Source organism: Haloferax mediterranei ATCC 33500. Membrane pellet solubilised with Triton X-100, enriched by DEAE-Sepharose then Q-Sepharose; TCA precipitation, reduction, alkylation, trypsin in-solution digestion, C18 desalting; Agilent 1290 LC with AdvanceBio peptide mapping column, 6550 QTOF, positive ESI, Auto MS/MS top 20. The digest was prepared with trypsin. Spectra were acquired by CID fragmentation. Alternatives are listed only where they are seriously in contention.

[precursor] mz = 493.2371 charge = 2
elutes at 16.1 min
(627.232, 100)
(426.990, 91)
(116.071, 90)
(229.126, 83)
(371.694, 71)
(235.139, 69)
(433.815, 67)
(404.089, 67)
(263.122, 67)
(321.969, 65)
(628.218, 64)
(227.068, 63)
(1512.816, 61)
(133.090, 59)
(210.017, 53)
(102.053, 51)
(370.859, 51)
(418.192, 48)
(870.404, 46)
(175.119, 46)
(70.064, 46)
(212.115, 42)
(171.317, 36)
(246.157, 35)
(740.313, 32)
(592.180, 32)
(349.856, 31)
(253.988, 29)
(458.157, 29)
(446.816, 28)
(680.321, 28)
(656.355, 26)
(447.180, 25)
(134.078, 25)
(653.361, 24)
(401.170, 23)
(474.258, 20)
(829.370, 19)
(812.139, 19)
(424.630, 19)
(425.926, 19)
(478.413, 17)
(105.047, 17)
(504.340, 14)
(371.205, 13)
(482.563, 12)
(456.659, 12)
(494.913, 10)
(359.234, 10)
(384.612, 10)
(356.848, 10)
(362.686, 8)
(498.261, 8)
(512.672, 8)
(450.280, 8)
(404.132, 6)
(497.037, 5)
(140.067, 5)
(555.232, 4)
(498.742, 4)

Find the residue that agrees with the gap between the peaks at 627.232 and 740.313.
The residue mass of leucine or isoleucine (L/I) is 113.084, which matches the gap of 113.081.

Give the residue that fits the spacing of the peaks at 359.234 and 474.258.
The gap comes to 115.024. The residue that fits is aspartate (D), residue mass 115.027.

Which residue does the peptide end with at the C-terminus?
R (arginine).

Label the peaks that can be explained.
b_5+ 627.232, y_2-NH3+ 229.126, y_6-NH3++ 371.694, b_2+ 227.068, Imm-E 102.053, y_1+ 175.119, y_2+ 246.157, b_6+ 740.313, y_4+ 474.258, y_6-H2O++ 371.205, y_3+ 359.234

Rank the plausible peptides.
1. (pyro)-QDREDLAR 99%

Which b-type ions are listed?
b2, b5 and b6.

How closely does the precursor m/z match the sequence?
Expected m/z 493.2385; deviation -2.9 ppm.

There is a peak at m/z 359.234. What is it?
Ion: y_3+. m/z: 359.234. Corresponds to the last 3 residues (LAR), charge 1+.